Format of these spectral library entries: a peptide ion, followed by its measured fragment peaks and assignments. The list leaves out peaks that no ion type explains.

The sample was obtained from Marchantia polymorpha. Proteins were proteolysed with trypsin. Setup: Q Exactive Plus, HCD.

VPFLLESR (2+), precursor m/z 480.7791
102.055 | 33 "imm E"
112.087 | 11 "imm R-NH3"
120.081 | 164 "imm F"
158.092 | 13 "y1-NH3"
169.133 | 238 "a2"
175.118 | 87 "y1"
197.128 | 188 "b2"
199.179 | 20 "int LL-CO"
217.133 | 386 "int PF-CO"
227.176 | 12 "int LL"
233.164 | 58 "int FL-CO"
243.132 | 13 "int LE"
245.128 | 377 "int PF"
261.159 | 33 "int FL"
262.150 | 230 "y2"
344.196 | 52 "b3"
358.211 | 167 "int PFL"
391.192 | 156 "y3"
429.285 | 25 "a4"
431.244 | 999 "y7 2+"
457.281 | 24 "b4"
471.295 | 26 "int PFLL"
487.251 | 14 "y4-NH3"
504.276 | 416 "y4"
600.332 | 25 "y5-NH3"
617.360 | 736 "y5"
746.424 | 11 "y6-H2O"
764.427 | 816 "y6"
861.480 | 311 "y7"
Certainty: very high

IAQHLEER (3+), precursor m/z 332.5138
102.055 | 77 "imm E"
110.071 | 493 "imm H"
112.087 | 117 "imm R-NH3"
157.133 | 202 "a2"
158.092 | 115 "y1-NH3"
175.119 | 660 "y1"
185.128 | 56 "b2"
200.102 | 234 "int AQ"
223.155 | 72 "int HL-CO"
251.150 | 90 "int HL"
286.149 | 61 "y2-H2O"
287.135 | 55 "y2-NH3"
304.161 | 529 "y2"
337.161 | 168 "int AQH"
342.177 | 999 "y5 2+"
397.201 | 378 "y6-H2O 2+"
397.694 | 401 "y6-NH3 2+"
406.207 | 101 "y6 2+"
415.191 | 54 "y3-H2O"
433.204 | 336 "y3"
441.724 | 515 "y7 2+"
546.287 | 603 "y4"
683.345 | 684 "y5"
Certainty: very high

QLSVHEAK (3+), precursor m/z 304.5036
102.055 | 95 "imm E"
110.071 | 999 "imm H"
129.102 | 350 "y1-H2O"
130.086 | 204 "y1-NH3"
147.113 | 191 "y1"
218.149 | 139 "y2"
242.629 | 310 "y4 2+"
274.152 | 136 "b5-H2O 2+"
292.165 | 132 "y5 2+"
298.500 | 233 "p-H2O 3+"
311.171 | 73 "b3-H2O"
320.135 | 176 "int HEA-H2O"
324.166 | 96 "int SVH"
329.181 | 226 "b3"
335.679 | 253 "y6 2+"
338.145 | 257 "int HEA"
338.674 | 160 "b6-H2O 2+"
366.178 | 95 "int VHE"
410.239 | 108 "b4-H2O"
453.211 | 92 "int SVHE"
484.250 | 417 "y4"
670.348 | 76 "y6"
Certainty: very high